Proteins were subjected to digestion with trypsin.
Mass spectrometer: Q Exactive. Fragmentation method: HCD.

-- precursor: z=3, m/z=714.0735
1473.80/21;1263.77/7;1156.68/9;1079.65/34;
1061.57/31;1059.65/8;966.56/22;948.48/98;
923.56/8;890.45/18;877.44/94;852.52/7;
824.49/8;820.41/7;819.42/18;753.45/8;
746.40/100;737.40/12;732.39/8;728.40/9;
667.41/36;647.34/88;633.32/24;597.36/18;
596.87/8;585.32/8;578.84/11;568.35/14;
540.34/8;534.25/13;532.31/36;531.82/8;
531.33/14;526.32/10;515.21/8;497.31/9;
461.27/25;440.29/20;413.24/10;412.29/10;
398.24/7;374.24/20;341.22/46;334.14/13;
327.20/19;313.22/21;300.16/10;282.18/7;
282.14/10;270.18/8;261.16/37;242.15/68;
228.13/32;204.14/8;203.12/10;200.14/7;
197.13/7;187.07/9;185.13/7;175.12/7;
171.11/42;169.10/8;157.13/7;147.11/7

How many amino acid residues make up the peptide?
Length: 22 residues.

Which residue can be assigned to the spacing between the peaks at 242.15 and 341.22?
Measured gap 99.07 versus residue mass 99.07: a match to valine (V).

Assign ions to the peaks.
- 147.11: y1 +K
- 204.14: y2 +G
- 261.16: y3 +G
- 374.24: y4 +I
- 877.44: y9
- 948.48: y10 +A
- 1061.57: y11 +L
- 1473.80: y15
- 737.40: y15++
- 171.11: b2 +GI
- 242.15: b3 +A
- 341.22: b4 +V
- 440.29: b5 +V
- 568.35: b6 +Q
- 667.41: b7 +V
- 966.56: b10 +PTT
- 1079.65: b11 +L
- 1263.77: b13 +LA
- 728.40: y15-H2O++
- 313.22: a4
- 412.29: a5
- 157.13: internal IA-CO
- 185.13: internal IA
- 187.07: internal DA
- 197.13: internal VP
- 200.14: internal VQ-CO
- 228.13: internal VQ
- 270.18: internal AVV
- 282.14: internal PTT-H2O
- 300.16: internal PTT
- 327.20: internal VVQ
- 398.24: internal AVVQ
- 413.24: internal PTTL
- 526.32: internal PTTLL
- 597.36: internal PTTLLA

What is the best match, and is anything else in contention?
GIAVVQVPTTLLAM[Oxidation]VDAAIGGK - secure, 99%

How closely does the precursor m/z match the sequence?
The calculated m/z is 714.0731, so the error is +0.6 ppm.

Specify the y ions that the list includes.
y1, y2, y3, y4, y9, y10, y11 and y15.

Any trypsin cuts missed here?
Missed sites: 0.